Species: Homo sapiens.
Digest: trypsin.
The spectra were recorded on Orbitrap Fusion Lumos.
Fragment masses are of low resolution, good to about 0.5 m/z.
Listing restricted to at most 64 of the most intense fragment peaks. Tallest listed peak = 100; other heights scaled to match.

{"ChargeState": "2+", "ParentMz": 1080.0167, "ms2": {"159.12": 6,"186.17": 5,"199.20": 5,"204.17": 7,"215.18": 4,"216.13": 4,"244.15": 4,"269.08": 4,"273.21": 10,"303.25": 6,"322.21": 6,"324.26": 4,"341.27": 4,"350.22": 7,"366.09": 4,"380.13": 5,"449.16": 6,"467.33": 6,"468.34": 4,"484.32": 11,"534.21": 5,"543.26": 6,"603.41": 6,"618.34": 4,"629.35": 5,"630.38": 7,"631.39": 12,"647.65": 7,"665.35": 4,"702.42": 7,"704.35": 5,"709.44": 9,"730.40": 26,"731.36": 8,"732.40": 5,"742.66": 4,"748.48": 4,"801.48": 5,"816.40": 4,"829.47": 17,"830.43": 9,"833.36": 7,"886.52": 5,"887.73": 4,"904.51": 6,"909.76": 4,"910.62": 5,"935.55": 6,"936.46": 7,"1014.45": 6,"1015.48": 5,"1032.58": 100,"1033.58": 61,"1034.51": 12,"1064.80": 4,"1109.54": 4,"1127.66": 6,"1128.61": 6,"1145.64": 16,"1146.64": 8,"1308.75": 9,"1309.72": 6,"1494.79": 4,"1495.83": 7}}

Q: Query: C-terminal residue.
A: K, lysine.

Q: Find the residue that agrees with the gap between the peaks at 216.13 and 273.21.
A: The observed gap, 57.08, agrees with the residue mass of glycine (G), 57.02.

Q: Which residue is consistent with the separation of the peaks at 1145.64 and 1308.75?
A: They sit 163.11 apart, and that matches tyrosine (Y) (residue mass 163.06).

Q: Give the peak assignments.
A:
1032.58 y9
1033.58 y9+i
829.47 y13^2
1145.64 y10
484.32 b6-H2O
273.21 b3
1308.75 y11
709.44 y6
1146.64 y10+i
204.17 y2
833.36 b8-H2O
1014.45 b9
159.12 Imm-W
1128.61 y10-NH3
935.55 y8
1309.72 y11+i
303.25 y3
186.17 y2-H2O
199.20 b2-NH3
216.13 b2
665.35 b7
1109.54 b10-H2O
1494.79 y12

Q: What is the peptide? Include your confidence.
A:
* SQGAGTYWYLPPEC(+57.02)FVVGK [99%]

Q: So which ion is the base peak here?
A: m/z 1032.58, ion y9, the last 9 residues (PPECFVVGK), charge 1+.